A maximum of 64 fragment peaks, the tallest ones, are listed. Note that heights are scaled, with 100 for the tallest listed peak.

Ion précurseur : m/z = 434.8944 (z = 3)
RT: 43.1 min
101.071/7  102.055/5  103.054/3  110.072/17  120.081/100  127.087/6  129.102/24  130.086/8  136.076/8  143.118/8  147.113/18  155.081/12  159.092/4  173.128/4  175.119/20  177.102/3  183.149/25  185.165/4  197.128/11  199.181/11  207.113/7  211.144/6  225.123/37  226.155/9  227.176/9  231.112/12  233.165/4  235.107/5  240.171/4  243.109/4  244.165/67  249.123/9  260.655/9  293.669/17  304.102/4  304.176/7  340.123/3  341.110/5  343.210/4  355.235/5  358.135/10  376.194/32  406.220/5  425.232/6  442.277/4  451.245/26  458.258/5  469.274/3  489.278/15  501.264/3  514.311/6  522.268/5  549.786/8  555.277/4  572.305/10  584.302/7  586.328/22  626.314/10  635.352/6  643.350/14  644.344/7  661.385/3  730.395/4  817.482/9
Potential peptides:
* ILQNDFNVDPK | 99%
Calculated monoisotopic mass: 1301.6616 Da; Share of listed intensity explained: 40%; Bond coverage: 8 of 10; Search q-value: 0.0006; Neutral mass: 1301.661 Da
Annotation:
* 147.113 = y1
* 244.165 = y2
* 458.258 = y4
* 572.305 = y5
* 227.176 = b2
* 355.235 = b3
* 469.274 = b4
* 584.302 = b5
* 129.102 = y1-H2O
* 130.086 = y1-NH3
* 226.155 = y2-H2O
* 555.277 = y5-NH3
* 199.181 = a2
* 358.135 = int. QND
* 101.071 = immonium Q
* 120.081 = immonium F

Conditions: Sample source (organism): Maribacter sp. MAR_2009_72. Sample conditions: strain: MAR_2009_72 (DSM 29384); material: cells; medium: HaHa_100V with 0.3 g/L casamino acids; treatment: galactose; dose: 2 g/L; time: harvest at OD600 0.25. Proteolytic enzyme: trypsin. For these measurements the instrument was Q Exactive HF and fragmentation was done by HCD.